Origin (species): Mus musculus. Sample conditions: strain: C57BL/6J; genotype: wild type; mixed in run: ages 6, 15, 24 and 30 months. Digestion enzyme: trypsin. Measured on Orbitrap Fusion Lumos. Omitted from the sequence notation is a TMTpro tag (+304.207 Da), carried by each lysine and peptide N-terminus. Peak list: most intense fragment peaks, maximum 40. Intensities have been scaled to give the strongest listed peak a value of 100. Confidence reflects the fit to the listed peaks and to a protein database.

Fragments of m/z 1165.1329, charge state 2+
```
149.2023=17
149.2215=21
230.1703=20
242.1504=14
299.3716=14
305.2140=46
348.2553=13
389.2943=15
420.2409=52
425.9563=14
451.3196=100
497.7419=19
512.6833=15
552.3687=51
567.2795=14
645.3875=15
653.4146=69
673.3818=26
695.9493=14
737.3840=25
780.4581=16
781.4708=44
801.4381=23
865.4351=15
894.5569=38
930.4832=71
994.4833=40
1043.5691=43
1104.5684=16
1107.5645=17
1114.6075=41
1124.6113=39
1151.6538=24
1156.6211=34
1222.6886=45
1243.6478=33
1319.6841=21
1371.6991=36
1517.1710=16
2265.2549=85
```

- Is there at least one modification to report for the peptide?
  Yes, the peptide carries oxidation on M2.

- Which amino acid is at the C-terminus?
  Lysine, K.

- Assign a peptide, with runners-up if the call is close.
  DM[Oxidation]GLQELAEQLQTTK
Certainty: 0.99

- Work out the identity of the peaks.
    451.3196 y1
  552.3687 y2
  653.4146 y3
  781.4708 y4
  894.5569 y5
  1151.6538 y7
  1222.6886 y8
  420.2409 b1
  567.2795 b2
  737.3840 b4
  865.4351 b5
  994.4833 b6
  1107.5645 b7
  673.3818 b4-CH4SO
  801.4381 b5-CH4SO
  930.4832 b6-CH4SO
  1043.5691 b7-CH4SO
  1114.6075 b8-CH4SO
  1243.6478 b9-CH4SO
  1371.6991 b10-CH4SO
  1156.6211 prec-NH3++
  242.1504 internal LQ
  305.2140 tag ion

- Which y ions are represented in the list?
  y1, y2, y3, y4, y5, y7 and y8.

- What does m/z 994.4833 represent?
  Ion: b6. m/z: 994.4833. Corresponds to the first 6 residues (DMGLQE), charge 1+.

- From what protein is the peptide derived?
  Apoptosis-associated speck-like protein containing a CARD (Pycard, Q9EPB4), residues 75 to 89.